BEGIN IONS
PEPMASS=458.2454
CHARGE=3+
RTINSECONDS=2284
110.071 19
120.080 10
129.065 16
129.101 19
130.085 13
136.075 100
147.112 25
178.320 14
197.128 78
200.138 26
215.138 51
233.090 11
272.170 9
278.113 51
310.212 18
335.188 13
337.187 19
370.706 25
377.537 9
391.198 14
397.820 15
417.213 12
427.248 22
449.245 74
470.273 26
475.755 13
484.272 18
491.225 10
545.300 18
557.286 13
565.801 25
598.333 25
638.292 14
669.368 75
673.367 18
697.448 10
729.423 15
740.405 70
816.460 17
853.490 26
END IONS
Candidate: EIYNLAAQSHVK
Posterior probability: 99%
Modified residues: none
Formula: C61H97N17O19
Theoretical neutral mass: 1371.7147 Da
Matched intensity: 62%
Bond coverage: 8 of 11
Cleavage: one end was not made by the enzyme
Order taken from the database: E1-I2, S9-V11
Explained peaks: H immonium at 110.07, y1-H2O+ at 129.10, y1-NH3+ at 130.09, Y immonium at 136.08, y1+ at 147.11, a2+ at 215.14, int YN at 278.11, y6++ at 335.19, y7++ at 370.71, y10+++ at 377.54, int IYN at 391.20, y8++ at 427.25, y4+ at 470.27, y9-NH3++ at 475.76, y9++ at 484.27, y10-NH3++ at 557.29, y10++ at 565.80, y5+ at 598.33, y6+ at 669.37, y7+ at 740.41, y8+ at 853.49

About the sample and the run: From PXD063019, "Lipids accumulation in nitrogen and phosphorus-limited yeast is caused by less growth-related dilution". The study covers Yarrowia lipolytica and Rhodotorula toruloides. Sample conditions: strain: IFO0880; material: cells; method: label-free data-dependent acquisition, Orbitrap Fusion Lumos. Proteins were proteolysed with trypsin. The spectra were recorded with HCD fragmentation.